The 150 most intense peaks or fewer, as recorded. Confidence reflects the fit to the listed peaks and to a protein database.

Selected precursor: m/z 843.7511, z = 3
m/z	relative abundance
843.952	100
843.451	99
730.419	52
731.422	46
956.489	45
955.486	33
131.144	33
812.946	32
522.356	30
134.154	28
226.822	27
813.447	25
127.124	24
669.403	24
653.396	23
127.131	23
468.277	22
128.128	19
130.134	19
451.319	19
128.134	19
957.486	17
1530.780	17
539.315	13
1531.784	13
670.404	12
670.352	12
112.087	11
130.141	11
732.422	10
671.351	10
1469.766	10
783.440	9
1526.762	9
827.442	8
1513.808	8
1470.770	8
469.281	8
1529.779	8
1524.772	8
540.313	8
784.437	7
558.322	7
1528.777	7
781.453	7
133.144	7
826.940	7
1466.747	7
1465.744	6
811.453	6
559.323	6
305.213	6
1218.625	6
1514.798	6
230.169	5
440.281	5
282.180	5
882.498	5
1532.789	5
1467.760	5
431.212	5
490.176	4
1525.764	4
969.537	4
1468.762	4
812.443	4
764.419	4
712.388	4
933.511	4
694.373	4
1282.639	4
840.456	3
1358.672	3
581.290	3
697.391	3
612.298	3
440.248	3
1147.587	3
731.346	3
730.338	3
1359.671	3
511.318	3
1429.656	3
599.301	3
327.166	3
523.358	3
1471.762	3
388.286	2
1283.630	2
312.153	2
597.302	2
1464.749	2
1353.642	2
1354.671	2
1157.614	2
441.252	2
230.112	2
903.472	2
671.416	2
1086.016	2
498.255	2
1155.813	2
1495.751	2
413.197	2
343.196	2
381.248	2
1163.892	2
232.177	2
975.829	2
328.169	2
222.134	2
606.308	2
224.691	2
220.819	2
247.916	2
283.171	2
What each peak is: y1+ +K[TMTpro] = 451.319; y2+ +A = 522.356; y3+ +M = 653.396; y4+ +Q = 781.453; y5+ +T = 882.498; y6+ +S = 969.537; b4+ = 431.212; b6+ +PA = 599.301; b7+ +I = 712.388; b8+ +V = 811.453; b14+ = 1429.656; y4-NH3+ = 764.419; y8-H2O++ = 606.308; b3-H2O+ = 312.153; b4-H2O+ = 413.197; b6-H2O+ = 581.290; b7-H2O+ = 694.373; internal-PAI = 282.180; internal-PAIV = 381.248; internal-PAIVS = 468.277; cleaved tag = 305.213; tag reporter = 127.124; tag reporter = 127.131; tag reporter = 128.128; tag reporter = 128.134; tag reporter = 130.134; tag reporter = 130.141; tag reporter = 131.144; tag reporter = 133.144; tag reporter = 134.154; internal-PAIVS M+1 = 469.281; y2+ M+1 = 523.358
Peptide: LTDTPAIVSTDADEMSTQMAK[TMTpro] - near certain, 99%
Mods: a TMTpro tag on K21
Elemental formula: C99[13C]7H178N24[15N]2O40S2
Theoretical neutral mass: 2528.2311 Da
Matched intensity: 29%
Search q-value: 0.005
Observed mass: 2528.231 Da

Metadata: Protein cleavage by trypsin. Which instrument? Orbitrap Fusion Lumos.